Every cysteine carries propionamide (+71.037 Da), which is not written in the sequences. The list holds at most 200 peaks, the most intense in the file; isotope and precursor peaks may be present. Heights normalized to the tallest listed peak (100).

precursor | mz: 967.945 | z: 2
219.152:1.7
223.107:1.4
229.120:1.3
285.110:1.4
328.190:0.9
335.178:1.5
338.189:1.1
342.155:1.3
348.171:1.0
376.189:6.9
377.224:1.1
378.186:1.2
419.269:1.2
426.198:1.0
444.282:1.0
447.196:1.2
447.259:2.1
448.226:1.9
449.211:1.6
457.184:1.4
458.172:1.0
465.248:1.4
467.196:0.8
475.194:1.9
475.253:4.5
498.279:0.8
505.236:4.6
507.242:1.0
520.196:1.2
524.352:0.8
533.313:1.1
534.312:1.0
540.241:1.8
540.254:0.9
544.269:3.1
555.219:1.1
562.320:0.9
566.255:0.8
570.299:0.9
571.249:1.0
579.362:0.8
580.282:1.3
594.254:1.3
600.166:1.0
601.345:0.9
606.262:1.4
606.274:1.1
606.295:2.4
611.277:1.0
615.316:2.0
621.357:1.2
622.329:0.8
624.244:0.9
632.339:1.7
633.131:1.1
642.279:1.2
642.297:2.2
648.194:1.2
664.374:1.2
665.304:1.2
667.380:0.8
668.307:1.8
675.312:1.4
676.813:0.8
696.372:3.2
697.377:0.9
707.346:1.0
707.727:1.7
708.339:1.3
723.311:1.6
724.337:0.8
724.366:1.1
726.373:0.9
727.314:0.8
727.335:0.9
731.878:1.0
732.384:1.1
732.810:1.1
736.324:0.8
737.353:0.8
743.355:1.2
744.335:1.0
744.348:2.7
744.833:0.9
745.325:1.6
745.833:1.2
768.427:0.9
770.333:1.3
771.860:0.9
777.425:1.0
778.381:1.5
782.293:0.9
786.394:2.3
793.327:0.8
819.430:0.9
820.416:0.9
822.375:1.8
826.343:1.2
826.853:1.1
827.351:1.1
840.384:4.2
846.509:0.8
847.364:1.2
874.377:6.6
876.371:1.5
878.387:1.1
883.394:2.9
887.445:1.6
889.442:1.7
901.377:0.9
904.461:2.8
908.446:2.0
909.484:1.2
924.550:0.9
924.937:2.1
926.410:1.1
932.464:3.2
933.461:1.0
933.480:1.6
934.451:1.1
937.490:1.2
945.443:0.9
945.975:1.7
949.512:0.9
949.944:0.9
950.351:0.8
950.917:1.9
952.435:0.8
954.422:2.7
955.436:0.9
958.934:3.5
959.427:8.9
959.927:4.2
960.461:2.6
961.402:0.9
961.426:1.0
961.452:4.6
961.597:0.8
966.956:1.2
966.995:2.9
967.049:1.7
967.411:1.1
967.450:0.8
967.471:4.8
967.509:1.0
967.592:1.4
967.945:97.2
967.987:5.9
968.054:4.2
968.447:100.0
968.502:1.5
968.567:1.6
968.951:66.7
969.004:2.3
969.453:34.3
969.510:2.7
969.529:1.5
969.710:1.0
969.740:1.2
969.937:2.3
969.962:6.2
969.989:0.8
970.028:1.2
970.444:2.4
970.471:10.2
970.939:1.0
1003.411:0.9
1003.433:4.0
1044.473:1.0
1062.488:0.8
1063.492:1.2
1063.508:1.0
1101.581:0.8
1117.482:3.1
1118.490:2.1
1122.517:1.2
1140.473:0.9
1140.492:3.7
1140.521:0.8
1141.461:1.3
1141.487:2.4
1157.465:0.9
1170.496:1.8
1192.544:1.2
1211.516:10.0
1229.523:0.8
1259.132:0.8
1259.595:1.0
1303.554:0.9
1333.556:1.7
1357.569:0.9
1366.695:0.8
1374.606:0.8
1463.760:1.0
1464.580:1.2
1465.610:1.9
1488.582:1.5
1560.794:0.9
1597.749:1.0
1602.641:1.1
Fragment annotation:
- y5, 505.236
- y6 +H, 642.297
- y7 +T, 743.355
- y8 +M, 874.377
- y9 +E, 1003.433
- y10 +H, 1140.492
- y11 +A, 1211.516
- y11(2+), 606.262
- y12 +Y, 1374.606
- y14(2+) +YN, 826.343
- b4, 447.259
- b6 +NY, 724.366
- b8 +AH, 932.464
- b10 +EM, 1192.544
- b13(2+) +THG, 744.348
- y12-NH3, 1357.569
- b5-NH3, 544.269
- b6-NH3, 707.346
- b7-NH3, 778.381
- b9-NH3, 1044.473
- a4, 419.269
- a6, 696.372
- a8, 904.461
- parent-H2O(2+), 958.934
- parent-NH3(2+), 959.427
- parent(2+), 967.945
- a6 M+1, 697.377
- b8 M+1, 933.461
- parent-NH3(2+) M+1, 959.927
- parent(2+) M+1, 968.447
- parent(2+) M+2, 968.951
- parent(2+) M+3, 969.453
- y10 M+1, 1141.487
Possible identities:
#1 IGLYNYAHEMTHGASDR (firm)
Modifications: none
Monoisotopic mass: 1933.8741 Da
Bonds covered: 11 of 16
Protein match: Nck-associated protein 1 (NCKAP1, Q9Y2A7)
Location: 157-173
Organism: Homo sapiens
Neutral mass: 1933.875 Da
Specificity: one end was not made by the enzyme
Stretches of unproven order: I1-L3, A14-R17

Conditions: Species sampled: Homo sapiens. Proteins were proteolysed with trypsin. Instrument used: timsTOF Pro.